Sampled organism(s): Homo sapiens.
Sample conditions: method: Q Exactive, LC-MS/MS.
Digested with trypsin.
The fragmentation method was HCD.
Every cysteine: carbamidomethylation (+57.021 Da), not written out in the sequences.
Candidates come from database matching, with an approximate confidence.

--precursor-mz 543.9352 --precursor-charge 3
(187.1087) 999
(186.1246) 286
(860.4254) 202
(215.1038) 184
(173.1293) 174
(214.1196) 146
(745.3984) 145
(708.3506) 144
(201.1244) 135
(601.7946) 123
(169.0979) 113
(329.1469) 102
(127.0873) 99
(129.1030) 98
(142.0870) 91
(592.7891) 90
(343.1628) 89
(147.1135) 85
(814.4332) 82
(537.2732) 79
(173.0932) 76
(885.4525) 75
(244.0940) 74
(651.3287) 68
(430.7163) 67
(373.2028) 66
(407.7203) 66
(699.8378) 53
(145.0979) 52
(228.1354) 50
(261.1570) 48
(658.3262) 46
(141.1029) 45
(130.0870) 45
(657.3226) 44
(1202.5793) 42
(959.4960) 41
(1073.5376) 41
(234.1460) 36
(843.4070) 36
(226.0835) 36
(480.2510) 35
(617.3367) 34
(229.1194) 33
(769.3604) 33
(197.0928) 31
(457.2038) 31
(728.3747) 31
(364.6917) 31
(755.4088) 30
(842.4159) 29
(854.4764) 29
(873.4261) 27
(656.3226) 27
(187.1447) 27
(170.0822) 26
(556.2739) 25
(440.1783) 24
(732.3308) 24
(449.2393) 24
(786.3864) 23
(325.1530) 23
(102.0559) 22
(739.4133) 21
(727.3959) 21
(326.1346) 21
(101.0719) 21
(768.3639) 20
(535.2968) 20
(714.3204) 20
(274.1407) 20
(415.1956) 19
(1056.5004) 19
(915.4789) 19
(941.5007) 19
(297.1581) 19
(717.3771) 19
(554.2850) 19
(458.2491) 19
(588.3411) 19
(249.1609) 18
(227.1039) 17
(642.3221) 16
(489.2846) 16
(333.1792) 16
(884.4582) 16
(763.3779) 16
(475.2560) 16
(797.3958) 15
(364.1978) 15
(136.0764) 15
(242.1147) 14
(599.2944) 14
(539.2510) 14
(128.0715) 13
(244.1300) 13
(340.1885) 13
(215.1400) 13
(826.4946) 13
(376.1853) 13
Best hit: DVNVENVN(+0.98)QQRGEK [secure, 99%]
PTMs: deamidation on N8
Matched intensity: 67%
Protein: Microsomal triglyceride transfer protein large subunit (MTTP, P55157)
Precursor neutral mass: 1628.784 Da
Assigned peaks:
ion	m/z
y1	147.1135
y3	333.1792
y4	489.2846
y5	617.3367
y6	745.3984
y6 2+	373.2028
y7	860.4254
y7 2+	430.7163
y8	959.4960
y8 2+	480.2510
y9	1073.5376
y9 2+	537.2732
y10	1202.5793
y10 2+	601.7946
y11 2+	651.3287
y12 2+	708.3506
b2	215.1038
b3	329.1469
y1-H2O	129.1030
y1-NH3	130.0870
y6-NH3	728.3747
y6-H2O 2+	364.1978
y6-NH3 2+	364.6917
y7-H2O	842.4159
y7-NH3	843.4070
y10-H2O 2+	592.7891
y11-H2O 2+	642.3221
y12-NH3 2+	699.8378
b2-H2O	197.0928
b5-H2O	539.2510
a2	187.1087
int(VN-CO)	186.1246
int(VE-CO)	201.1244
int(VN)	214.1196
int(EN-H2O)	226.0835
int(VE)	229.1194
int(EN)	244.0940
int(NVE-H2O)	325.1530
int(NVE)	343.1628
int(NVEN)	457.2038
imm. Q	101.0719
imm. E	102.0559